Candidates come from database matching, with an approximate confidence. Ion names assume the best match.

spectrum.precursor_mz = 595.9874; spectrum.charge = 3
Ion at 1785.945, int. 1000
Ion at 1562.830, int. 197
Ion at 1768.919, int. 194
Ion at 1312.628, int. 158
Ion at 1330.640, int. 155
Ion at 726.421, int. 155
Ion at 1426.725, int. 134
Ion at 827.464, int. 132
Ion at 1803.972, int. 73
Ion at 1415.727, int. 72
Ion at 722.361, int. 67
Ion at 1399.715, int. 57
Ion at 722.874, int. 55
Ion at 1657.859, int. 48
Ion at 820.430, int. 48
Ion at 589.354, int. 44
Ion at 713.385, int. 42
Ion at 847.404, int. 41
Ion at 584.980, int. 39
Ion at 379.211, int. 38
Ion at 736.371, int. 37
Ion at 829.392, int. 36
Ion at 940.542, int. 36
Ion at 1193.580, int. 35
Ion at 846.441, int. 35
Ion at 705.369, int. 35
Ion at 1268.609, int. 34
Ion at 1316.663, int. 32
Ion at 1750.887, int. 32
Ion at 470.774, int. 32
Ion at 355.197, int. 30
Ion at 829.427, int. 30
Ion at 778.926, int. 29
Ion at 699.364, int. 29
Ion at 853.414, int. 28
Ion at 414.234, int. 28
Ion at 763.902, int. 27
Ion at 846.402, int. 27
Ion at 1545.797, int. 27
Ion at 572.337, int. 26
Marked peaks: y5 = 589.354, y6 = 726.421, y7 = 827.464, y7 2+ = 414.234, y8 = 940.542, y8 2+ = 470.774, b3 = 379.211, b7 = 846.402, b11 = 1312.628, b14 2+ = 820.430, y5-NH3 = 572.337, y6-NH3 2+ = 355.197, y13-H2O 2+ = 763.902, b6-H2O = 699.364, b7-NH3 = 829.392, parent = 1785.945
First choice: LQHLE[-18.0106]NELTHDIITK
Probability: 0.55
Lower-ranked matches: LQHLENE[-18.0106]LTHDIITK (confidence 0.30)
Protein: Alpha-1-antitrypsin (SERPINA1, P01009)
Species: Homo sapiens
Precursor neutral mass: 1784.940 Da

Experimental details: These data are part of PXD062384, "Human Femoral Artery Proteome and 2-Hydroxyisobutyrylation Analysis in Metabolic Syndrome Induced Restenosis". Sample origin: Homo sapiens. Enzyme used for proteolysis: trypsin. Spectrometer: timsTOF Pro. Fragment peaks have been charge-reduced to 1+ wherever their charge could be determined.